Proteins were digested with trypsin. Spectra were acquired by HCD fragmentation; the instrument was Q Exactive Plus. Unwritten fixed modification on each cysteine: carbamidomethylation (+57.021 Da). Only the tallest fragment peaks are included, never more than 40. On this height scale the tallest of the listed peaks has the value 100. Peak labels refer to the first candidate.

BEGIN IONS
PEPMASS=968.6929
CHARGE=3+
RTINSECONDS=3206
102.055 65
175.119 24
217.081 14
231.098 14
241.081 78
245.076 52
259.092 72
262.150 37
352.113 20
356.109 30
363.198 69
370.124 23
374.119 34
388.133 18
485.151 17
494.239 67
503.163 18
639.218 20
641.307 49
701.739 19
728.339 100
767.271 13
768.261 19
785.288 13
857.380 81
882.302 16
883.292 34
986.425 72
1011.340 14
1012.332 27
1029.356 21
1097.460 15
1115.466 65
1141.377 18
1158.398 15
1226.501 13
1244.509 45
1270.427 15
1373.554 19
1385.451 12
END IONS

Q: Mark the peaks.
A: 175.119 -> y1 +R; 262.150 -> y2 +S; 363.198 -> y3 +T; 494.239 -> y4 +M; 641.307 -> y5 +F; 728.339 -> y6 +S; 857.380 -> y7 +E; 986.425 -> y8 +E; 1115.466 -> y9 +E; 1244.509 -> y10 +E; 1373.554 -> y11 +E; 785.288 -> b6; 1029.356 -> b8 +DE; 1158.398 -> b9 +E; 701.739 -> b11^2 +ED; 1097.460 -> y9-H2O; 1226.501 -> y10-H2O; 639.218 -> b5-NH3; 767.271 -> b6-H2O; 768.261 -> b6-NH3; 882.302 -> b7-H2O; 883.292 -> b7-NH3; 1011.340 -> b8-H2O; 1012.332 -> b8-NH3; 1141.377 -> b9-NH3; 1385.451 -> b11-NH3; 217.081 -> internal ES; 231.098 -> internal TE; 241.081 -> internal EE-H2O; 245.076 -> internal ED; 259.092 -> internal EE; 356.109 -> internal EED-H2O; 370.124 -> internal EEE-H2O; 374.119 -> internal EED; 388.133 -> internal EEE; 503.163 -> internal EEDE; 102.055 -> immonium E

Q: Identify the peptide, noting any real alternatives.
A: QHCTEEDEEEDEEEEEESFMTSR
Est. probability: 99%
Not ruled out: -

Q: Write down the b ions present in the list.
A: b6, b8, b9 and b11.